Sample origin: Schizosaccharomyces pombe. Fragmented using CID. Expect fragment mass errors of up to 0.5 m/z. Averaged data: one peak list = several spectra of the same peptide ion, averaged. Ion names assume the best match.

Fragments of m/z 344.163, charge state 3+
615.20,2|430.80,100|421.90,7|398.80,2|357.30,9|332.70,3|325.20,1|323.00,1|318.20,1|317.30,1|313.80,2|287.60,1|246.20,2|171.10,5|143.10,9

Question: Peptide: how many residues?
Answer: Number of residues: 9.

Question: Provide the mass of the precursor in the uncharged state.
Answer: It is 1029.467 Da, since (m/z − 1.00728) × 3 gives that value.

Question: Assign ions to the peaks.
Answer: 313.80 (y5++), 430.80 (y7++), 171.10 (b2+), 421.90 (y7-H2O++), 143.10 (a2+), 357.30 (y6++ or y3-H2O+)

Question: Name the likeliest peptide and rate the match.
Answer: GIM[Oxidation]SHNEAR
Match probability: 0.99